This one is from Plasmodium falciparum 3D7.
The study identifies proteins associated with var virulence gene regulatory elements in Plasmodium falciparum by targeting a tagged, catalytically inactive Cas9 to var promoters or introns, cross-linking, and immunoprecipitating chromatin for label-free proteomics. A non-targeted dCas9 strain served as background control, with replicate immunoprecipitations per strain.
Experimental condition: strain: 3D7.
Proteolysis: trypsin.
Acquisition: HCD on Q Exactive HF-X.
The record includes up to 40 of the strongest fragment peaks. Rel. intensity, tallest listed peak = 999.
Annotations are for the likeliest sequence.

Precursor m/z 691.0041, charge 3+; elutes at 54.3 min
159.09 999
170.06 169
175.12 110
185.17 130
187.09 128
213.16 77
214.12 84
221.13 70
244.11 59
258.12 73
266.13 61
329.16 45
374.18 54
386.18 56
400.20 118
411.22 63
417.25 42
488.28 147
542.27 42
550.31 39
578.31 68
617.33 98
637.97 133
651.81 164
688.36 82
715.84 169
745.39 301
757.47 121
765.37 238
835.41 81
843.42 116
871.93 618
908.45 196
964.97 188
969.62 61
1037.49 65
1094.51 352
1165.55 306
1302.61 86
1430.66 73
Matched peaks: [(175.12, "y(1)+ +R"), (417.25, "y(3)+ +LE"), (488.28, "y(4)+ +A"), (617.33, "y(5)+ +E"), (688.36, "y(6)+ +A"), (745.39, "y(7)+ +G"), (908.45, "y(8)+ +Y"), (1037.49, "y(9)+ +E"), (1430.66, "y(14)+"), (715.84, "y(14)++"), (765.37, "y(15)++ +V"), (843.42, "y(16)++ +K[Formyl]"), (871.93, "y(17)++ +G"), (964.97, "y(18)++ +W"), (329.16, "b(3)+ +AAW"), (386.18, "b(4)+ +G"), (542.27, "b(5)+ +K[Formyl]"), (214.12, "int GK[Formyl]"), (244.11, "int WG"), (258.12, "int AW"), (266.13, "int GHA"), (400.20, "int WGK[Formyl]"), (159.09, "imm(W)")]
Leading candidate: AAWGK[Formyl]VGGHAAEYGAEALER, probability 90%
Elemental formula: C91H135N27O29
Monoisotopic mass: 2069.9919 Da
Precursor error: -0.7 ppm
Explained intensity: 65%
Cleavages seen: 13 of 19
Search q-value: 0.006
Taxon: Bos taurus
Precursor neutral mass: 2069.990 Da